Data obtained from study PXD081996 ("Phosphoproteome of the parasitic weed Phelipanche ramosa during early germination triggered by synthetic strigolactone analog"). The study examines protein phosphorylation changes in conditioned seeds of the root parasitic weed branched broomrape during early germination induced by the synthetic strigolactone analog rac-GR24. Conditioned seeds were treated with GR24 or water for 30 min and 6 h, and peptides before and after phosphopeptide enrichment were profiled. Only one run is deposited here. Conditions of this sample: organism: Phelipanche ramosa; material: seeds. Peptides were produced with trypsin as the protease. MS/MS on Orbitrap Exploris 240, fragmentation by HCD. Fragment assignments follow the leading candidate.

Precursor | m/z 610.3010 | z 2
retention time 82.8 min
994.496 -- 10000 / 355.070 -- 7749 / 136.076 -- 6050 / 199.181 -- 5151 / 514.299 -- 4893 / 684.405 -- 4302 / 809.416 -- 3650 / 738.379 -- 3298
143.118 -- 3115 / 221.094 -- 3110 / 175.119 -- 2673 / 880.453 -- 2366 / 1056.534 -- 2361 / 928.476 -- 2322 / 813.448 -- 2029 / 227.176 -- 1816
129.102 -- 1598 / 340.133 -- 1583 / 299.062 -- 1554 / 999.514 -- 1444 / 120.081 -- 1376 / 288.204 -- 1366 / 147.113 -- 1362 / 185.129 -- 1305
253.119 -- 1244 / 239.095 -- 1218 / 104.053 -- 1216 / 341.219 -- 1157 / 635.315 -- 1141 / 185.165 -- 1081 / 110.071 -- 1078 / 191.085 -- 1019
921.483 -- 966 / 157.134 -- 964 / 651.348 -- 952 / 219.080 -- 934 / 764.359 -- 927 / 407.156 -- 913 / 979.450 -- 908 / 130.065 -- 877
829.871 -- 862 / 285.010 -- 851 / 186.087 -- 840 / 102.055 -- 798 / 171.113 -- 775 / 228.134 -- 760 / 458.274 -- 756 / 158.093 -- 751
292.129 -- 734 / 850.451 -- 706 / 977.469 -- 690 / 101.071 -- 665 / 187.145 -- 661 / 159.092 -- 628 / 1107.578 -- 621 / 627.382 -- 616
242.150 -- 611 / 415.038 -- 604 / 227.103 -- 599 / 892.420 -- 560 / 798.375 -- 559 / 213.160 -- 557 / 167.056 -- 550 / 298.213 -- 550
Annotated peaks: 175.119: y1, 288.204: y2, 514.299: y4, 627.382: y5, 684.405: y6, 813.448: y7, 928.476: y8, 999.514: y9, 1056.534: y10, 221.094: b2, 292.129: b3, 407.156: b4, 158.093: y1-NH3, 102.055: imm E, 136.076: imm Y
Leading candidate: YGADEGLPELR (0.99)
PTMs: none; Elemental formula: C53H82N14O19; Share of listed intensity explained: 31%; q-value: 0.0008
Likely also present: IINAASFTVER (2+), giving 227.176: b2, 341.219: b3, 651.348: y5, 738.379: y6, 809.416: y7, 880.453: y8, 994.496: y9, 1107.578: y10